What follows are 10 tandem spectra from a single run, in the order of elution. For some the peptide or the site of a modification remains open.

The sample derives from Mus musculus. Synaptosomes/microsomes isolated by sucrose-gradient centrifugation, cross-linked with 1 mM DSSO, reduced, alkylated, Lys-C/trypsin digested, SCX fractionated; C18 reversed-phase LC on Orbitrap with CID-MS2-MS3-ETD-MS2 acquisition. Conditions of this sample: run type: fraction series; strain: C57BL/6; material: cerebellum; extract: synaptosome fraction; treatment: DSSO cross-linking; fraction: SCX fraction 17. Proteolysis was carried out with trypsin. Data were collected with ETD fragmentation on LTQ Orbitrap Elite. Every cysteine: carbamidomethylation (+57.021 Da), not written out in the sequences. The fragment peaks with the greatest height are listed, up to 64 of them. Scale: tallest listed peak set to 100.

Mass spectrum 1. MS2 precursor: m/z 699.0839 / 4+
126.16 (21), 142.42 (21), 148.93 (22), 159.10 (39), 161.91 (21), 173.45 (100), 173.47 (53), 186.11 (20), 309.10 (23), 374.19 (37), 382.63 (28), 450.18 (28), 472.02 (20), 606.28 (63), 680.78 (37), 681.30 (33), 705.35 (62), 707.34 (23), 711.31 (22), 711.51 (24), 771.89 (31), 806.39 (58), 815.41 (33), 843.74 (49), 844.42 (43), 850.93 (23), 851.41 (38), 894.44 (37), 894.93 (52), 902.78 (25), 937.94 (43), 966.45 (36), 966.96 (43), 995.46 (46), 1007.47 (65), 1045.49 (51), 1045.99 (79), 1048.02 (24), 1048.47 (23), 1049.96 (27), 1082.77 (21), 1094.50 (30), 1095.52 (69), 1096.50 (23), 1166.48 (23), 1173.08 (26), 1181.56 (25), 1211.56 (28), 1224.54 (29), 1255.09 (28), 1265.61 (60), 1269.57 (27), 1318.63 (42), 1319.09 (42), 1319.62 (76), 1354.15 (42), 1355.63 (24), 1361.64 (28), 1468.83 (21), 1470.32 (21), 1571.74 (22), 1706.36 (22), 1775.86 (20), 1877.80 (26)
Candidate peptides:
1. ASCGGRVTGGSSSSSSELSTPEKPPSQR (highly likely)
Modifications: only the fixed ones
Chemical formula: C110H185N37O46S
Backbone bonds with an ion: 11 of 27
From protein: Hamartin (Tsc1, Q9EP53)
Protein positions: 1025-1052
Ions assigned:
126.16 21 unknown
142.42 21 unknown
148.93 22 unknown
159.10 39 z1
161.91 21 unknown
173.45 100 unknown
173.47 53 unknown
186.11 20 unknown
309.10 23 unknown
374.19 37 z3
382.63 28 unknown
450.18 28 c5
472.02 20 unknown
606.28 63 c6
680.78 37 unknown
681.30 33 unknown
705.35 62 c7
707.34 23 unknown
711.31 22 unknown
711.51 24 unknown
771.89 31 unknown
806.39 58 c8
815.41 33 unknown
843.74 49 unknown
844.42 43 unknown
850.93 23 z16^2
851.41 38 unknown
894.44 37 z17^2
894.93 52 unknown
902.78 25 unknown
937.94 43 z18^2
966.45 36 z19^2
966.96 43 unknown
995.46 46 unknown
1007.47 65 c11
1045.49 51 z21^2
1045.99 79 z21^2 iso1
1048.02 24 unknown
1048.47 23 unknown
1049.96 27 c22^2
1082.77 21 unknown
1094.50 30 c12
1095.52 69 unknown
1096.50 23 unknown
1166.48 23 unknown
1173.08 26 z23^2
1181.56 25 unknown
1211.56 28 unknown
1224.54 29 unknown
1255.09 28 unknown
1265.61 60 unknown
1269.57 27 unknown
1318.63 42 c27^2
1319.09 42 unknown
1319.62 76 unknown
1354.15 42 unknown
1355.63 24 unknown
1361.64 28 unknown
1468.83 21 unknown
1470.32 21 unknown
1571.74 22 unknown
1706.36 22 unknown
1775.86 20 unknown
1877.80 26 unknown

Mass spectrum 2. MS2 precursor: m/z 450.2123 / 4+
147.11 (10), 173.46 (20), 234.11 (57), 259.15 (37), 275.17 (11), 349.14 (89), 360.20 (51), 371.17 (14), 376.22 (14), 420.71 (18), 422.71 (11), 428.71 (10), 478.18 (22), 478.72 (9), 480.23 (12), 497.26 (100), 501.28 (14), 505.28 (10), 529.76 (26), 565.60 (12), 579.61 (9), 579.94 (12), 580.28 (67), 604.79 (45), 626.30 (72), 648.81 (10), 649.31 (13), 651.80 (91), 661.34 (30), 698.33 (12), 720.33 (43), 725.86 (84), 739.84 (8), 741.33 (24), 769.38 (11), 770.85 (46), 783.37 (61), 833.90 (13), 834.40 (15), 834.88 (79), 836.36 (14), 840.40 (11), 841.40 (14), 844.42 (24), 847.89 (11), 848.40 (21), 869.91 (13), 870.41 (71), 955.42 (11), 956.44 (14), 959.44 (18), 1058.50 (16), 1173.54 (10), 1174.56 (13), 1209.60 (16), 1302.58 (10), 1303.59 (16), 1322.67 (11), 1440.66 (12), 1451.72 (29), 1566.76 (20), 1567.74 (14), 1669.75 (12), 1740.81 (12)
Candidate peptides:
1. SEDELRPDVDEHTQK (almost certain)
Modifications: none
Chemical formula: C73H116N22O31
Backbone bonds with an ion: 13 of 14
From protein: RalBP1-associated Eps domain-containing protein 1 (Reps1, O54916)
Protein positions: 708-722
Ions assigned:
147.11 10 y1
173.46 20 unknown
234.11 57 c2
259.15 37 z2
275.17 11 y2
349.14 89 c3
360.20 51 z3
371.17 14 z6^2
376.22 14 y3
420.71 18 z7^2
422.71 11 c7^2
428.71 10 unknown
478.18 22 c4
478.72 9 unknown
480.23 12 unknown
497.26 100 z4
501.28 14 unknown
505.28 10 unknown
529.76 26 c9^2
565.60 12 z14^3
579.61 9 unknown
579.94 12 unknown
580.28 67 unknown
604.79 45 z10^2
626.30 72 z5
648.81 10 unknown
649.31 13 unknown
651.80 91 c11^2
661.34 30 z11^2
698.33 12 unknown
720.33 43 c12^2
725.86 84 z12^2
739.84 8 unknown
741.33 24 z6
769.38 11 unknown
770.85 46 c13^2
783.37 61 z13^2
833.90 13 unknown
834.40 15 unknown
834.88 79 c14^2
836.36 14 unknown
840.40 11 z7
841.40 14 unknown
844.42 24 c7
847.89 11 z14^2
848.40 21 z14^2 iso1
869.91 13 unknown
870.41 71 unknown
955.42 11 z8
956.44 14 z8+H
959.44 18 c8
1058.50 16 c9
1173.54 10 c10
1174.56 13 unknown
1209.60 16 z10+H
1302.58 10 c11
1303.59 16 unknown
1322.67 11 z11+H
1440.66 12 unknown
1451.72 29 z12+H
1566.76 20 unknown
1567.74 14 unknown
1669.75 12 unknown
1740.81 12 unknown

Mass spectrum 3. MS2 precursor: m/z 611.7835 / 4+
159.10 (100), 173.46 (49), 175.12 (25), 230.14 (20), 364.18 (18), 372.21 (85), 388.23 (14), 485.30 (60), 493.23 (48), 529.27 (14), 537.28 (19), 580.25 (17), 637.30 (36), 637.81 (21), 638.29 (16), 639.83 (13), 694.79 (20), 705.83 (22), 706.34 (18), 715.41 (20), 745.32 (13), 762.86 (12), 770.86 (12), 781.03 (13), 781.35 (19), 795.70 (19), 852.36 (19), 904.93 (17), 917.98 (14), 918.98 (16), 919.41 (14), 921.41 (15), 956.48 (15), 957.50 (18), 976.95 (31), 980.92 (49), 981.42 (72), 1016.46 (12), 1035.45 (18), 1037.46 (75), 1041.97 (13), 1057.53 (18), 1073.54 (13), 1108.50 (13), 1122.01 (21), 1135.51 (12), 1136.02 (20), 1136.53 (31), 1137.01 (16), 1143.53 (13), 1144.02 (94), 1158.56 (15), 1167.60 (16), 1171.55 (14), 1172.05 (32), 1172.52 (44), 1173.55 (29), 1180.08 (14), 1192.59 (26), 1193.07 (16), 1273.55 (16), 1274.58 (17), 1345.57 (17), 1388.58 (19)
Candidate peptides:
1. SASTESGFHNHTDTAEGDVLAAAR (almost certain)
Modifications: none
Chemical formula: C100H154N32O40
Backbone bonds with an ion: 16 of 23
From protein: Amyloid-beta A4 precursor protein-binding family A member 1 (Apba1, B2RUJ5)
Protein positions: 82-105
Ions assigned:
159.10 100 z1
173.46 49 unknown
175.12 25 y1
230.14 20 z2
364.18 18 c4
372.21 85 z4
388.23 14 y4
485.30 60 z5
493.23 48 c5
529.27 14 z11^2
537.28 19 unknown
580.25 17 c6
637.30 36 unknown
637.81 21 unknown
638.29 16 unknown
639.83 13 unknown
694.79 20 c13^2
705.83 22 z14^2
706.34 18 unknown
715.41 20 y7
745.32 13 c14^2
762.86 12 z15^2
770.86 12 unknown
781.03 13 z23^3
781.35 19 unknown
795.70 19 unknown
852.36 19 unknown
904.93 17 z17^2
917.98 14 unknown
918.98 16 unknown
919.41 14 unknown
921.41 15 c9
956.48 15 z10
957.50 18 z10+H
976.95 31 z19^2
980.92 49 c19^2
981.42 72 c19^2 iso1
1016.46 12 unknown
1035.45 18 c10
1037.46 75 c20^2
1041.97 13 unknown
1057.53 18 z11
1073.54 13 unknown
1108.50 13 c22^2
1122.01 21 unknown
1135.51 12 z22^2
1136.02 20 unknown
1136.53 31 unknown
1137.01 16 unknown
1143.53 13 unknown
1144.02 94 c23^2
1158.56 15 unknown
1167.60 16 unknown
1171.55 14 unknown
1172.05 32 unknown
1172.52 44 c11
1173.55 29 unknown
1180.08 14 unknown
1192.59 26 unknown
1193.07 16 unknown
1273.55 16 c12
1274.58 17 unknown
1345.57 17 unknown
1388.58 19 c13

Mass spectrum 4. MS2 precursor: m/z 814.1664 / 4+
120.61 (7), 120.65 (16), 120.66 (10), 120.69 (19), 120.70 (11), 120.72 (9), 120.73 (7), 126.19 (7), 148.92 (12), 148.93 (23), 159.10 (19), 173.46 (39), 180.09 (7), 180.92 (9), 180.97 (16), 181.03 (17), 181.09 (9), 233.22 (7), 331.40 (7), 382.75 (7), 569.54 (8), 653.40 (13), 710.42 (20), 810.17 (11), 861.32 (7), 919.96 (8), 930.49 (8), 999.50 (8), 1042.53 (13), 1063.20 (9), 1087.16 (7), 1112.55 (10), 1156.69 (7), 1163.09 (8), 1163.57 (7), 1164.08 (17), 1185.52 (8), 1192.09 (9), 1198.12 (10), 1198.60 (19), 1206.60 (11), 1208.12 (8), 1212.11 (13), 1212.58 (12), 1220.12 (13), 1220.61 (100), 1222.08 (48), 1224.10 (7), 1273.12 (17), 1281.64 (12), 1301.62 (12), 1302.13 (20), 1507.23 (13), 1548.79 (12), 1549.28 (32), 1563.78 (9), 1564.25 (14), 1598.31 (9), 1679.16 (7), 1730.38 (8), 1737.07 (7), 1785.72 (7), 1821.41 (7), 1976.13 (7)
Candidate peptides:
1. LLTPNPGYGTQVGTSPAPTTPTEEEDLRRR (about even)
Ions assigned:
120.61 7 unknown
120.65 16 unknown
120.66 10 unknown
120.69 19 unknown
120.70 11 unknown
120.72 9 unknown
120.73 7 unknown
126.19 7 unknown
148.92 12 unknown
148.93 23 unknown
159.10 19 z1
173.46 39 unknown
180.09 7 unknown
180.92 9 unknown
180.97 16 unknown
181.03 17 unknown
181.09 9 unknown
233.22 7 unknown
331.40 7 unknown
382.75 7 unknown
569.54 8 unknown
653.40 13 c6
710.42 20 c7
810.17 11 unknown
861.32 7 unknown
919.96 8 z16^2
930.49 8 c9
999.50 8 unknown
1042.53 13 unknown
1063.20 9 unknown
1087.16 7 unknown
1112.55 10 z20^2
1156.69 7 unknown
1163.09 8 z21^2
1163.57 7 unknown
1164.08 17 unknown
1185.52 8 unknown
1192.09 9 unknown
1198.12 10 unknown
1198.60 19 unknown
1206.60 11 unknown
1208.12 8 unknown
1212.11 13 unknown
1212.58 12 unknown
1220.12 13 unknown
1220.61 100 unknown
1222.08 48 unknown
1224.10 7 unknown
1273.12 17 z23^2
1281.64 12 unknown
1301.62 12 z24^2
1302.13 20 unknown
1507.23 13 unknown
1548.79 12 c29^2
1549.28 32 unknown
1563.78 9 unknown
1564.25 14 unknown
1598.31 9 unknown
1679.16 7 unknown
1730.38 8 unknown
1737.07 7 unknown
1785.72 7 unknown
1821.41 7 unknown
1976.13 7 unknown

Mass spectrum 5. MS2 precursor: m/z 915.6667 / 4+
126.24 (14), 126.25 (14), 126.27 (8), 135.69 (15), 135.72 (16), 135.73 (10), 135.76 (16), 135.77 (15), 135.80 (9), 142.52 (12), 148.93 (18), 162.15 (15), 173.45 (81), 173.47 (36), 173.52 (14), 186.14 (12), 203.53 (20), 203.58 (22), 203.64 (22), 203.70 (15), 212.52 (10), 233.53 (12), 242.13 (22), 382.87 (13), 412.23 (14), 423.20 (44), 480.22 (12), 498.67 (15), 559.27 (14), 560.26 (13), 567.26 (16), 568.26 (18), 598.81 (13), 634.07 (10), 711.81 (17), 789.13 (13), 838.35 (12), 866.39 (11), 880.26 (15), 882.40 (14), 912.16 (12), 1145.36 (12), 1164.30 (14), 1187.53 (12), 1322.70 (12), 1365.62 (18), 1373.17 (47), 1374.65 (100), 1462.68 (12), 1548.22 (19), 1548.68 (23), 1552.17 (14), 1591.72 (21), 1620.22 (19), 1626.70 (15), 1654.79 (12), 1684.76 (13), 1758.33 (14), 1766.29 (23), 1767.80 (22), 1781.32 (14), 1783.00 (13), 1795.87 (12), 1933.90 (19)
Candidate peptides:
1. SHLGM[+15.9949]FPQNSTSEANRDTETGTEASILGESGEYK (highly likely)
Modifications: oxidation on M5
Chemical formula: C151H235N43O61S
Backbone bonds with an ion: 9 of 33
From protein: Peptidyl-tRNA hydrolase 2, mitochondrial (Ptrh2, Q8R2Y8)
Protein positions: 35-68
Ions assigned:
126.24 14 unknown
126.25 14 unknown
126.27 8 unknown
135.69 15 unknown
135.72 16 unknown
135.73 10 unknown
135.76 16 unknown
135.77 15 unknown
135.80 9 unknown
142.52 12 unknown
148.93 18 unknown
162.15 15 unknown
173.45 81 unknown
173.47 36 unknown
173.52 14 unknown
186.14 12 unknown
203.53 20 unknown
203.58 22 unknown
203.64 22 unknown
203.70 15 unknown
212.52 10 unknown
233.53 12 unknown
242.13 22 c2
382.87 13 unknown
412.23 14 c4
423.20 44 z3
480.22 12 z4
498.67 15 unknown
559.27 14 c5
560.26 13 unknown
567.26 16 z5
568.26 18 unknown
598.81 13 unknown
634.07 10 unknown
711.81 17 unknown
789.13 13 unknown
838.35 12 unknown
866.39 11 z8
880.26 15 unknown
882.40 14 unknown
912.16 12 unknown
1145.36 12 unknown
1164.30 14 unknown
1187.53 12 unknown
1322.70 12 unknown
1365.62 18 z26^2
1373.17 47 unknown
1374.65 100 unknown
1462.68 12 unknown
1548.22 19 unknown
1548.68 23 unknown
1552.17 14 unknown
1591.72 21 unknown
1620.22 19 unknown
1626.70 15 unknown
1654.79 12 z16
1684.76 13 unknown
1758.33 14 unknown
1766.29 23 unknown
1767.80 22 unknown
1781.32 14 unknown
1783.00 13 unknown
1795.87 12 unknown
1933.90 19 unknown

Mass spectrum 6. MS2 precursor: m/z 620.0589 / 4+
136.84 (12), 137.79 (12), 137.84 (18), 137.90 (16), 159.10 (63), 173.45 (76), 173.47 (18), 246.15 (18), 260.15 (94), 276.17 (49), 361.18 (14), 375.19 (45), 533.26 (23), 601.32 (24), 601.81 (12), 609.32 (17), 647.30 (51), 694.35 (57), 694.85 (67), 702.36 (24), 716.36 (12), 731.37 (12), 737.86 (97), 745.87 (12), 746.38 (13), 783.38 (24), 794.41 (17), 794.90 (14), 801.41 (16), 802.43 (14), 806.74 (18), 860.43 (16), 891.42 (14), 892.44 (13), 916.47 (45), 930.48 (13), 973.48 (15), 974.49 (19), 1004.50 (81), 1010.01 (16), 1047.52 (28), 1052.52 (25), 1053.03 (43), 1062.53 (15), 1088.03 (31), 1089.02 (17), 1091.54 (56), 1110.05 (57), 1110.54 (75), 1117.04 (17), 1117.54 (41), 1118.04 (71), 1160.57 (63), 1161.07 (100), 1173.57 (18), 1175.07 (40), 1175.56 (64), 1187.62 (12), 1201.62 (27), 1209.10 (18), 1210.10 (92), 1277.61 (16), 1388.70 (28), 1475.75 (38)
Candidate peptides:
1. LDETGNLMISEGHFASETIRTR (almost certain)
Modifications: none
Chemical formula: C104H169N31O37S
Backbone bonds with an ion: 11 of 21
From protein: Spectrin alpha chain, non-erythrocytic 1 (Sptan1, P16546)
Protein positions: 102-123
Ions assigned:
136.84 12 unknown
137.79 12 unknown
137.84 18 unknown
137.90 16 unknown
159.10 63 z1
173.45 76 unknown
173.47 18 unknown
246.15 18 c2
260.15 94 z2
276.17 49 y2
361.18 14 unknown
375.19 45 c3
533.26 23 c5
601.32 24 z10^2
601.81 12 unknown
609.32 17 unknown
647.30 51 c6
694.35 57 z12^2
694.85 67 z12^2 iso1
702.36 24 unknown
716.36 12 unknown
731.37 12 unknown
737.86 97 z13^2
745.87 12 unknown
746.38 13 unknown
783.38 24 z21^3
794.41 17 z14^2
794.90 14 unknown
801.41 16 unknown
802.43 14 unknown
806.74 18 unknown
860.43 16 unknown
891.42 14 c8
892.44 13 unknown
916.47 45 z16^2
930.48 13 unknown
973.48 15 z17^2
974.49 19 unknown
1004.50 81 c9
1010.01 16 unknown
1047.52 28 unknown
1052.52 25 z19^2
1053.03 43 z19^2 iso1
1062.53 15 unknown
1088.03 31 unknown
1089.02 17 unknown
1091.54 56 c10
1110.05 57 c20^2
1110.54 75 unknown
1117.04 17 z20^2
1117.54 41 z20^2 iso1
1118.04 71 z20^2 iso2
1160.57 63 c21^2
1161.07 100 c21^2 iso1
1173.57 18 unknown
1175.07 40 unknown
1175.56 64 unknown
1187.62 12 unknown
1201.62 27 z10
1209.10 18 unknown
1210.10 92 unknown
1277.61 16 c12
1388.70 28 z12+H
1475.75 38 unknown

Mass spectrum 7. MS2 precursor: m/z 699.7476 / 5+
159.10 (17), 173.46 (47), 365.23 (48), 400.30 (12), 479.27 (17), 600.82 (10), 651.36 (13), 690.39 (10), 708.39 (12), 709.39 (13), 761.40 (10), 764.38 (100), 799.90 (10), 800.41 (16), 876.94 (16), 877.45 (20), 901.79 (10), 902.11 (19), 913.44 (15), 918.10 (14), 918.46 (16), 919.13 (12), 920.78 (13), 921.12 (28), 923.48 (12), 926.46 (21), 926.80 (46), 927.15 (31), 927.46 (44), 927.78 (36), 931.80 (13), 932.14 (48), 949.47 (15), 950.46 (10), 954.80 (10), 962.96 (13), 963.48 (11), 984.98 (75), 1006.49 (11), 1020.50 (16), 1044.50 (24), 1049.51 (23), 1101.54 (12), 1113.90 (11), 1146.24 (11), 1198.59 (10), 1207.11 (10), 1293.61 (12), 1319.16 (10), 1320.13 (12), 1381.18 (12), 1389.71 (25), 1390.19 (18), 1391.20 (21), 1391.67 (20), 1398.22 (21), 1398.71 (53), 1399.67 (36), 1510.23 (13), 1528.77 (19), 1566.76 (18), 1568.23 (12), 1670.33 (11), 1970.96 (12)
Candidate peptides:
1. LPHNATTGYEELLSEAGPAEPTDSSGALQGGLRR (highly likely)
Modifications: none
Chemical formula: C148H236N44O54
Backbone bonds with an ion: 11 of 33
From protein: Protein bassoon (Bsn, O88737)
Protein positions: 907-940
Ions assigned:
159.10 17 z1
173.46 47 unknown
365.23 48 c3
400.30 12 unknown
479.27 17 c4
600.82 10 z12^2
651.36 13 c6
690.39 10 unknown
708.39 12 unknown
709.39 13 unknown
761.40 10 unknown
764.38 100 z15^2
799.90 10 z16^2
800.41 16 z16^2 iso1
876.94 16 z18^2
877.45 20 z18^2 iso1
901.79 10 unknown
902.11 19 unknown
913.44 15 unknown
918.10 14 unknown
918.46 16 unknown
919.13 12 unknown
920.78 13 unknown
921.12 28 unknown
923.48 12 unknown
926.46 21 unknown
926.80 46 unknown
927.15 31 unknown
927.46 44 unknown
927.78 36 unknown
931.80 13 unknown
932.14 48 unknown
949.47 15 c18^2
950.46 10 unknown
954.80 10 unknown
962.96 13 unknown
963.48 11 unknown
984.98 75 c19^2
1006.49 11 z30^3
1020.50 16 z21^2
1044.50 24 z31^3
1049.51 23 c20^2
1101.54 12 c10
1113.90 11 unknown
1146.24 11 unknown
1198.59 10 unknown
1207.11 10 unknown
1293.61 12 unknown
1319.16 10 unknown
1320.13 12 unknown
1381.18 12 unknown
1389.71 25 unknown
1390.19 18 unknown
1391.20 21 unknown
1391.67 20 unknown
1398.22 21 unknown
1398.71 53 z14
1399.67 36 unknown
1510.23 13 unknown
1528.77 19 z15+H
1566.76 18 unknown
1568.23 12 unknown
1670.33 11 unknown
1970.96 12 unknown

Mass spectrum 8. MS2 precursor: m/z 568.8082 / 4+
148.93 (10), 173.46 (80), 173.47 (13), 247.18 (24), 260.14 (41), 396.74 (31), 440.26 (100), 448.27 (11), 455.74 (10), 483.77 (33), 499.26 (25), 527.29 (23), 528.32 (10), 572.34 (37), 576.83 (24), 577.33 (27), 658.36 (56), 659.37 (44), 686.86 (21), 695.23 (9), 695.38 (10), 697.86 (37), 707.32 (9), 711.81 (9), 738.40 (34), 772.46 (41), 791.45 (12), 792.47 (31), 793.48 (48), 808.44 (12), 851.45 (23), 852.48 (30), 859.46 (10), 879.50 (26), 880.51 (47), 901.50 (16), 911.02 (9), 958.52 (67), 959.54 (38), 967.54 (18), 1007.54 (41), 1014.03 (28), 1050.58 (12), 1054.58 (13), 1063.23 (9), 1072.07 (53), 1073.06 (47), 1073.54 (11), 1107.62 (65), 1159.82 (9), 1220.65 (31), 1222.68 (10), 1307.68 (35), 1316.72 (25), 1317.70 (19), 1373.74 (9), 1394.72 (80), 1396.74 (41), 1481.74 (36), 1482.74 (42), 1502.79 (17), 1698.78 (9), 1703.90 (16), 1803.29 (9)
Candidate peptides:
1. KTDPLSLEGYVSSSLPKPPEK (almost certain)
Modifications: none
Chemical formula: C102H166N24O34
Backbone bonds with an ion: 13 of 20
From protein: Guanine nucleotide exchange factor DBS (Mcf2l, Q64096)
Protein positions: 992-1012
Ions assigned:
148.93 10 unknown
173.46 80 unknown
173.47 13 unknown
247.18 24 c2
260.14 41 z2
396.74 31 z7^2
440.26 100 z8^2
448.27 11 unknown
455.74 10 unknown
483.77 33 z9^2
499.26 25 unknown
527.29 23 z10^2
528.32 10 unknown
572.34 37 c5
576.83 24 z11^2
577.33 27 z11^2 iso1
658.36 56 z12^2
659.37 44 c6
686.86 21 z13^2
695.23 9 unknown
695.38 10 unknown
697.86 37 c13^2
707.32 9 unknown
711.81 9 unknown
738.40 34 unknown
772.46 41 c7
791.45 12 unknown
792.47 31 z7
793.48 48 z7+H
808.44 12 unknown
851.45 23 z16^2
852.48 30 unknown
859.46 10 unknown
879.50 26 z8
880.51 47 z8+H
901.50 16 c8
911.02 9 unknown
958.52 67 c9
959.54 38 unknown
967.54 18 z9+H
1007.54 41 c19^2
1014.03 28 z19^2
1050.58 12 unknown
1054.58 13 z10+H
1063.23 9 unknown
1072.07 53 c20^2
1073.06 47 unknown
1073.54 11 unknown
1107.62 65 unknown
1159.82 9 unknown
1220.65 31 c11
1222.68 10 unknown
1307.68 35 c12
1316.72 25 z12+H
1317.70 19 unknown
1373.74 9 z13+H
1394.72 80 c13
1396.74 41 unknown
1481.74 36 c14
1482.74 42 c14 iso1
1502.79 17 unknown
1698.78 9 unknown
1703.90 16 unknown
1803.29 9 unknown

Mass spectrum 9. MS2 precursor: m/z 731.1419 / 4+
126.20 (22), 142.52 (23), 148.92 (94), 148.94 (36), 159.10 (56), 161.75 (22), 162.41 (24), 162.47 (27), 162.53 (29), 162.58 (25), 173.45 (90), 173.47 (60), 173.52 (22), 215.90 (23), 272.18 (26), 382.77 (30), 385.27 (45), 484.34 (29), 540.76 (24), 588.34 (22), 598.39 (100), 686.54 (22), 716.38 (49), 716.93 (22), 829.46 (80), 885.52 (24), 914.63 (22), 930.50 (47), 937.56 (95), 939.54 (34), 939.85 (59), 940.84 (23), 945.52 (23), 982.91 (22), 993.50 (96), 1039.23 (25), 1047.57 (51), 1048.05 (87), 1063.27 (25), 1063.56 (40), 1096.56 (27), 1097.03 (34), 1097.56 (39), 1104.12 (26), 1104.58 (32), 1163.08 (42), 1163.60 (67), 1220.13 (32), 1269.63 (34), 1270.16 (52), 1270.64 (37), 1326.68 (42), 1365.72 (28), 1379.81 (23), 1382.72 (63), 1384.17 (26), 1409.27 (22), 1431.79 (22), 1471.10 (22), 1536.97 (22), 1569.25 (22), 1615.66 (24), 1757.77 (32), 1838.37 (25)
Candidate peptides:
1. SCLLPQLHPQPDSGPQGRLPENVLLR (highly likely)
Modifications: only the fixed ones
Chemical formula: C127H209N39O38S
Backbone bonds with an ion: 9 of 25
From protein: Geranylgeranyl transferase type-2 subunit alpha (Rabggta, Q9JHK4)
Protein positions: 185-210
Ions assigned:
126.20 22 unknown
142.52 23 unknown
148.92 94 unknown
148.94 36 unknown
159.10 56 z1
161.75 22 unknown
162.41 24 unknown
162.47 27 unknown
162.53 29 unknown
162.58 25 unknown
173.45 90 unknown
173.47 60 unknown
173.52 22 unknown
215.90 23 unknown
272.18 26 z2
382.77 30 unknown
385.27 45 z3
484.34 29 z4
540.76 24 unknown
588.34 22 unknown
598.39 100 z5
686.54 22 unknown
716.38 49 c6
716.93 22 unknown
829.46 80 c7
885.52 24 unknown
914.63 22 unknown
930.50 47 z17^2
937.56 95 z8
939.54 34 unknown
939.85 59 unknown
940.84 23 unknown
945.52 23 unknown
982.91 22 unknown
993.50 96 c18^2
1039.23 25 unknown
1047.57 51 z19^2
1048.05 87 unknown
1063.27 25 unknown
1063.56 40 c9
1096.56 27 unknown
1097.03 34 unknown
1097.56 39 unknown
1104.12 26 unknown
1104.58 32 unknown
1163.08 42 c21^2
1163.60 67 unknown
1220.13 32 c22^2
1269.63 34 c23^2
1270.16 52 unknown
1270.64 37 unknown
1326.68 42 unknown
1365.72 28 unknown
1379.81 23 unknown
1382.72 63 c25^2
1384.17 26 unknown
1409.27 22 unknown
1431.79 22 unknown
1471.10 22 unknown
1536.97 22 unknown
1569.25 22 unknown
1615.66 24 unknown
1757.77 32 unknown
1838.37 25 unknown

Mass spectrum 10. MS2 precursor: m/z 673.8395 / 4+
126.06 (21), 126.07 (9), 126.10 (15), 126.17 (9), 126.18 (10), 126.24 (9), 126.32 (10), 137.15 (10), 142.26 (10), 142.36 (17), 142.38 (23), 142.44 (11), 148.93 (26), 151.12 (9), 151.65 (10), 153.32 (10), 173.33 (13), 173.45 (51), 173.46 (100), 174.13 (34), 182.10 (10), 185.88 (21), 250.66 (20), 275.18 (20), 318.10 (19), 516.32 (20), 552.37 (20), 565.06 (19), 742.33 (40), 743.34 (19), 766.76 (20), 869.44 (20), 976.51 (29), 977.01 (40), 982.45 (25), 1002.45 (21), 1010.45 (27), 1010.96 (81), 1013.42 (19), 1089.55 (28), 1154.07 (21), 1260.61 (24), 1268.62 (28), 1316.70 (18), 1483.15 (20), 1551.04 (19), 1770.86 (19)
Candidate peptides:
1. RDVQTPFVVELEVLDGHEPDGGQR (about even)
Ions assigned:
126.06 21 unknown
126.07 9 unknown
126.10 15 unknown
126.17 9 unknown
126.18 10 unknown
126.24 9 unknown
126.32 10 unknown
137.15 10 unknown
142.26 10 unknown
142.36 17 unknown
142.38 23 unknown
142.44 11 unknown
148.93 26 unknown
151.12 9 unknown
151.65 10 unknown
153.32 10 unknown
173.33 13 unknown
173.45 51 unknown
173.46 100 unknown
174.13 34 c1
182.10 10 unknown
185.88 21 unknown
250.66 20 unknown
275.18 20 unknown
318.10 19 unknown
516.32 20 unknown
552.37 20 unknown
565.06 19 unknown
742.33 40 z7
743.34 19 unknown
766.76 20 unknown
869.44 20 unknown
976.51 29 c17^2
977.01 40 c17^2 iso1
982.45 25 unknown
1002.45 21 unknown
1010.45 27 unknown
1010.96 81 unknown
1013.42 19 unknown
1089.55 28 c19^2
1154.07 21 unknown
1260.61 24 z23^2
1268.62 28 unknown
1316.70 18 unknown
1483.15 20 unknown
1551.04 19 unknown
1770.86 19 unknown